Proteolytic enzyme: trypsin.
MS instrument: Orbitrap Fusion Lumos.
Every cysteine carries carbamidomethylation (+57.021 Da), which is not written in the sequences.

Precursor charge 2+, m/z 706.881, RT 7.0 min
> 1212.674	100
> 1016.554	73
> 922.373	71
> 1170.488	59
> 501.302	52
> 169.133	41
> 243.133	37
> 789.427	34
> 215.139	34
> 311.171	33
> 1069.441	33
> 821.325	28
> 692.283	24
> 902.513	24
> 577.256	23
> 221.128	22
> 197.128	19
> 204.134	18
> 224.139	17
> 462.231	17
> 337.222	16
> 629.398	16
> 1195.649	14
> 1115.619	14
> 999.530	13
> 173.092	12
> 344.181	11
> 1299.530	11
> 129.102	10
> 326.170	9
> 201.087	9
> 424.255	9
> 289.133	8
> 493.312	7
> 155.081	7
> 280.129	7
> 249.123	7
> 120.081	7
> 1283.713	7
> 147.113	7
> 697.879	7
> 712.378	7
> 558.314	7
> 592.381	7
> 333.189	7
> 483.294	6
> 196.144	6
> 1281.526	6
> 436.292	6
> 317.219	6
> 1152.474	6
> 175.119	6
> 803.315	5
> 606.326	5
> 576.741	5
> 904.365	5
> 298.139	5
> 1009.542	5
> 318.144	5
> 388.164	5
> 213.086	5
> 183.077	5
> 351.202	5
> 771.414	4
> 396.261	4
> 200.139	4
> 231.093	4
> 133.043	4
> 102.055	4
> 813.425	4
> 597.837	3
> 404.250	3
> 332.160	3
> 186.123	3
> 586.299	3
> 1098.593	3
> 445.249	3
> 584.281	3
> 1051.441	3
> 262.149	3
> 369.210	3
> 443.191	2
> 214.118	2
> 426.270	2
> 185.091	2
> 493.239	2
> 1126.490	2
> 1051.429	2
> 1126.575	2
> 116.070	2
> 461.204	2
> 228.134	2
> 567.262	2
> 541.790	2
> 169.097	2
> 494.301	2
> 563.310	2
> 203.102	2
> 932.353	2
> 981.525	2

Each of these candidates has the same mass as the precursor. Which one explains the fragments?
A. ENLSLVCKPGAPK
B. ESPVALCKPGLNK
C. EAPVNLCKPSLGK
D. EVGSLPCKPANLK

Answer: C, EAPVNLCKPSLGK. Matched b and y ions stand at 2 for A, 2 for B, 15 for C and 2 for D.

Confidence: very strong, 99%
Matched peaks: {"y1": 147.113, "y2": 204.134, "y3": 317.219, "y4": 404.250, "y5": 501.302, "y6": 629.398, "y7": 789.427, "y8": 902.513, "y9": 1016.554, "y10": 1115.619, "y10++": 558.314, "y11": 1212.674, "y12": 1283.713, "b2": 201.087, "b3": 298.139, "y1-H2O": 129.102, "y2-H2O": 186.123, "y5-H2O": 483.294, "y7-H2O": 771.414, "y9-NH3": 999.530, "y10-NH3": 1098.593, "y11-NH3": 1195.649, "y11-H2O++": 597.837, "b2-H2O": 183.077, "b3-H2O": 280.129, "b5-H2O": 493.239, "b6-H2O": 606.326, "a1": 102.055, "a2": 173.092, "p-H2O++": 697.879, "internal PVN": 311.171, "internal NLC": 388.164, "internal PVNL": 424.255, "internal KPSL": 426.270, "internal PVNLC": 584.281, "internal PVNLCK": 712.378, "imm C(cam)": 133.043}